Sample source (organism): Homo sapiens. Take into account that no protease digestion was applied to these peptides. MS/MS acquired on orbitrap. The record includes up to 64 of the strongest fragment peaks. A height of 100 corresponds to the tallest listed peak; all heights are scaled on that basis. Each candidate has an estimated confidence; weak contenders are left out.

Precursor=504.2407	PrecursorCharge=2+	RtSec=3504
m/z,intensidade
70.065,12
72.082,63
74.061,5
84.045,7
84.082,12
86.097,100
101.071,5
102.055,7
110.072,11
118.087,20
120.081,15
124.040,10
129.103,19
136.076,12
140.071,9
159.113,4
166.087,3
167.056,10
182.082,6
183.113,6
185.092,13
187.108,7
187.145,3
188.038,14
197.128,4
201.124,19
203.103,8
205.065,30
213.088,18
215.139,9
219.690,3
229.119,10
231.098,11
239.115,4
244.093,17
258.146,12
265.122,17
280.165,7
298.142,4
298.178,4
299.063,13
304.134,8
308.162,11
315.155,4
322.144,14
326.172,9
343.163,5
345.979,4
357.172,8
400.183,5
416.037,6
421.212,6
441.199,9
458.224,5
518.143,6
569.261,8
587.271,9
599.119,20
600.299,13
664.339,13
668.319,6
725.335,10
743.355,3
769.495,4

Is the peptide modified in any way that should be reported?
The answer is yes: oxidation on M8.

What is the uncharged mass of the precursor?
1006.467 Da, which is the difference m/z − 1.00728 multiplied by 2.

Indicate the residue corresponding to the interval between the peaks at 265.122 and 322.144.
Difference 57.022, in line with glycine (G) (residue mass 57.021).

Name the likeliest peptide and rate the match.
ETIDQVGM[Oxidation]V 99%

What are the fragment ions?
72.082 imm V
74.061 imm T
84.045 imm E-H2O
86.097 imm L/I
101.071 imm Q
102.055 a1
118.087 y1
187.145 internal TI-CO
197.128 internal TI-H2O
201.124 y2-CH4SO
203.103 a2
205.065 internal GM[Oxidation]
213.088 b2-H2O
215.139 internal TI
229.119 internal ID
231.098 b2
244.093 internal DQ
258.146 y3-CH4SO
265.122 y2
304.134 y3-H2O
322.144 y3
326.172 b3-H2O
343.163 internal DQV
400.183 internal DQVG
421.212 y4
441.199 b4-H2O
458.224 internal TIDQ
569.261 b5-H2O
587.271 b5
600.299 y6-CH4SO
668.319 b6-H2O
743.355 b7

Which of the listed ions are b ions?
b2, b5 and b7.

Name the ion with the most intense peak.
The peak at m/z 86.097 belongs to imm L/I, i.e. the immonium ion of leucine or isoleucine.

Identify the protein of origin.
Ectopic P granules protein 5 homolog (EPG5, Q9HCE0), residues 844 to 852.

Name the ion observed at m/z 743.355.
The ion b7 gives the peak at m/z 743.355; it corresponds to the first 7 residues (ETIDQVG), charge 1+.